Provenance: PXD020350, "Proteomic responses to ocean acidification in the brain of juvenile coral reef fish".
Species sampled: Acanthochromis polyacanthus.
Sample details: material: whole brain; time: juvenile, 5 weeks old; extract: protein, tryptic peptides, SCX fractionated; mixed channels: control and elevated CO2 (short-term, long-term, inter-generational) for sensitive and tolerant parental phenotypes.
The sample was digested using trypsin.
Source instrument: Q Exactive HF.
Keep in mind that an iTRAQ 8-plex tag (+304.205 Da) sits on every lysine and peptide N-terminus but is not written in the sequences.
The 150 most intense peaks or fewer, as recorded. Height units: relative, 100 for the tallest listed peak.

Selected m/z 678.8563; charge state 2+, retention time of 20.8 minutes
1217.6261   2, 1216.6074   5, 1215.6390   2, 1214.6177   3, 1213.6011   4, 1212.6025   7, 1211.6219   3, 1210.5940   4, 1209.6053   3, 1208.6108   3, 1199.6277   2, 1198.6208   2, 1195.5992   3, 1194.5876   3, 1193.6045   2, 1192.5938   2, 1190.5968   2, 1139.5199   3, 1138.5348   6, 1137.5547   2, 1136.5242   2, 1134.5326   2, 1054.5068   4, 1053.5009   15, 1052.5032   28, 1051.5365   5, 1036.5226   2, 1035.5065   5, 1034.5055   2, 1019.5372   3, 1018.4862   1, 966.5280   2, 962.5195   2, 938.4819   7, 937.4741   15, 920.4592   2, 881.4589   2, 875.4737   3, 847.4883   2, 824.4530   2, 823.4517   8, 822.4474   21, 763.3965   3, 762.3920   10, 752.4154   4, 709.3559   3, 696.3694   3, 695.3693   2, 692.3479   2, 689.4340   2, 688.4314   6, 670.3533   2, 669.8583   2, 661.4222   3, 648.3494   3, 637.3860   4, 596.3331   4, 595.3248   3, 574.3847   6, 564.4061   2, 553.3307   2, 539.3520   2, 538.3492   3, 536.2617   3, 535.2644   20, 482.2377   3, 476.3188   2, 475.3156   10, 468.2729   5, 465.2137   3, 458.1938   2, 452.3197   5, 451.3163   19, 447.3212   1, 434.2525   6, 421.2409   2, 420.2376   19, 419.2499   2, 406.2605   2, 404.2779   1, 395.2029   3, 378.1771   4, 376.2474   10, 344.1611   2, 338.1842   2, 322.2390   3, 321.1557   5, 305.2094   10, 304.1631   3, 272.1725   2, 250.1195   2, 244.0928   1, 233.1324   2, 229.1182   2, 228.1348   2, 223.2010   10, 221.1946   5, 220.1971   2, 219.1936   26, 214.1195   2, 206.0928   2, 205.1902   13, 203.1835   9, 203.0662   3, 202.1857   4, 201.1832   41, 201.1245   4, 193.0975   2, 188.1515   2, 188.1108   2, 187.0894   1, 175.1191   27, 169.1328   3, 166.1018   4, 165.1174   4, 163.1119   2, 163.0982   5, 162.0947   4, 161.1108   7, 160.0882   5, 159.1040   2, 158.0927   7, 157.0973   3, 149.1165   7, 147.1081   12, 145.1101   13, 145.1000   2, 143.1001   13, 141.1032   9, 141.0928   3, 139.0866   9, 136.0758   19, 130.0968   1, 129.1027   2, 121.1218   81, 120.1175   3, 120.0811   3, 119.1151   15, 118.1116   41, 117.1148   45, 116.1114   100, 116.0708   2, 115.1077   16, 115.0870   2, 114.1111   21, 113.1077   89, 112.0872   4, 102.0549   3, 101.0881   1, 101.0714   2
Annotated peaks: 112.0872: imm(R-17), 113.1077: reporter, 114.1111: reporter, 115.1077: reporter, 116.1114: reporter, 117.1148: reporter, 118.1116: reporter, 119.1151: reporter, 120.1175: reporter, 121.1218: reporter, 136.0758: imm(Y), 158.0927: y1-17, 175.1191: y1, 321.1557: y2-17, 338.1842: y2, 378.1771: y3-17, 395.2029: y3, 420.2376: b1, 421.2409: b1 M+1, 465.2137: y4-17, 482.2377: y4, 535.2644: b2, 595.3248: y5, 648.3494: b3, 669.8583: precursor-18^2+, 670.3533: precursor-17^2+, 692.3479: y6-17, 709.3559: y6, 762.3920: b4, 763.3965: b4 M+1, 822.4474: y7, 823.4517: y7 M+1, 824.4530: y7 M+2, 875.4737: b5, 920.4592: y8-17, 937.4741: y8, 938.4819: y8 M+1, 962.5195: b6, 1019.5372: b7
Candidate sequences:
1. DDLNLSGYR, secure
Mods: only the fixed ones; Theoretical neutral mass: 1355.6988 Da; Precursor error: -0.6 ppm; Cleavages seen: 8 of 8; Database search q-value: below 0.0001; Order not fixed by the main ion series: none